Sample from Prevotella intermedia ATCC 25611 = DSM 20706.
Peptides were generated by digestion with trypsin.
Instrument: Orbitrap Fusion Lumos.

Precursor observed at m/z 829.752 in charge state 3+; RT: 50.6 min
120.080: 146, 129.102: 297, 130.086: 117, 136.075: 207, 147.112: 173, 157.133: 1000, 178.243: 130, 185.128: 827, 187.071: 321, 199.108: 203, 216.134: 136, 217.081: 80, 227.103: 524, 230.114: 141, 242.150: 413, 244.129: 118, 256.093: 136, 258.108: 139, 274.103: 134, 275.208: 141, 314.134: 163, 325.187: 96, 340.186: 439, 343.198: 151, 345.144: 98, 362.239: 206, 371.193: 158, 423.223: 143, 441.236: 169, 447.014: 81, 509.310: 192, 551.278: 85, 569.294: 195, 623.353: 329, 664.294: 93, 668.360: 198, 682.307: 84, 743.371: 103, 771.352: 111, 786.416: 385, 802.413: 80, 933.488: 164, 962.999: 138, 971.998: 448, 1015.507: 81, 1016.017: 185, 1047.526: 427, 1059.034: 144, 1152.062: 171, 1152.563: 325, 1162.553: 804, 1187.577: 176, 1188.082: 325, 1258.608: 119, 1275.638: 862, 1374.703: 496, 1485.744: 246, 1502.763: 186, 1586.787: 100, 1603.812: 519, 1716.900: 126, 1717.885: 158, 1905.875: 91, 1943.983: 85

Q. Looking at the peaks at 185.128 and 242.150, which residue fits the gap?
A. Gap of 57.022 observed, consistent with residue mass 57.021 for glycine (G).

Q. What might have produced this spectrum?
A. IAGESSPELTQVIDNFYNFSKK 0.99

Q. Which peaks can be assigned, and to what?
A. 147.112 = y1; 275.208 = y2; 362.239 = y3; 509.310 = y4; 623.353 = y5; 786.416 = y6; 933.488 = y7; 1047.526 = y8; 1162.553 = y9; 1275.638 = y10; 1374.703 = y11; 1502.763 = y12; 1603.812 = y13; 802.413 = y13 2+; 1716.900 = y14; 971.998 = y16 2+; 1015.507 = y17 2+; 1059.034 = y18 2+; 1152.062 = y20 2+; 1187.577 = y21 2+; 185.128 = b2; 242.150 = b3; 371.193 = b4; 771.352 = b8; 129.102 = y1-H2O; 130.086 = y1-NH3; 1258.608 = y10-NH3; 1485.744 = y12-NH3; 743.371 = y12-NH3 2+; 1586.787 = y13-NH3; 962.999 = y16-H2O 2+; 157.133 = a2; 343.198 = a4; 187.071 = GE internal; 199.108 = PE-CO internal; 216.134 = SK internal; 217.081 = ES internal; 227.103 = PE internal; 230.114 = TQ internal; 256.093 = GES-H2O internal; 258.108 = AGE internal; 274.103 = GES internal; 314.134 = SPE internal; 340.186 = PEL internal; 441.236 = PELT internal; 569.294 = PELTQ internal; 668.360 = PELTQV internal; 120.080 = immonium F; 136.075 = immonium Y; 1016.017 = y17 2+ iso1; 1152.563 = y20 2+ iso1; 1188.082 = y21 2+ iso1

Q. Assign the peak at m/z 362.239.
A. That's y3 at m/z 362.239, in other words the last 3 residues (SKK), charge 1+.

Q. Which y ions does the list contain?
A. y1, y2, y3, y4, y5, y6, y7, y8, y9, y10, y11, y12, y13, y14, y16, y17, y18, y20 and y21.

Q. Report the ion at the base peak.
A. The annotation at m/z 157.133 is a2, which stands for the first 2 residues (IA), charge 1+, minus CO.